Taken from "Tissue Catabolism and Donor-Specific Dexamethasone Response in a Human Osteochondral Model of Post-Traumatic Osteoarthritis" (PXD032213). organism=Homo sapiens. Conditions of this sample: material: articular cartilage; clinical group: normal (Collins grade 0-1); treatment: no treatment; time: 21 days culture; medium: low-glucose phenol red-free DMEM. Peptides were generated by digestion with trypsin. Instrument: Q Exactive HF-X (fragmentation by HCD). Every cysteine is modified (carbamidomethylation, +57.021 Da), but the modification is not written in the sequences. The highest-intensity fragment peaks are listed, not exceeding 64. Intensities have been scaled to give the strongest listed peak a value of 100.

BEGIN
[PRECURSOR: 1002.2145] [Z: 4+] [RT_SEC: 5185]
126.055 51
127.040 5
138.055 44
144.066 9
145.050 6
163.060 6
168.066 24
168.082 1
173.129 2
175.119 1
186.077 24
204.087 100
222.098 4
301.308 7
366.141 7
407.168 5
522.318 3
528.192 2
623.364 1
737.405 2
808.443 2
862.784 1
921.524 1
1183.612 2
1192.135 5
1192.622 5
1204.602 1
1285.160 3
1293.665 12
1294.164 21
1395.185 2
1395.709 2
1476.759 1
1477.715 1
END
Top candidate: LGLSFNSISAVDN(+1622.58)GSLANTPHLR (very likely, 90%)
PTMs: an N-glycan of composition HexNAc4Hex5 on N13 | Formula: C165H269N35O79 | Monoisotopic mass: 4004.8108 Da | Source protein: Decorin (DCN, P07585) | Organism: Homo sapiens
Identified fragments:
- 204.09: HexNAc oxonium
- 138.06: HexNAc fragment oxonium
- 168.07: HexNAc-2H2O oxonium
- 186.08: HexNAc-H2O oxonium
- 1294.16: Y1++ isotope
- 1293.67: Y1++
- 144.07: HexNAc fragment oxonium
- 366.14: HexHexNAc oxonium
- 1192.14: Y0++
- 522.32: y4+
- 528.19: Hex2HexNAc oxonium
- 808.44: y7+
- 737.41: y6+
- 1395.19: Y2++
- 175.12: y1+
- 921.52: y8+
- 862.78: Y1+++
- 623.36: y5+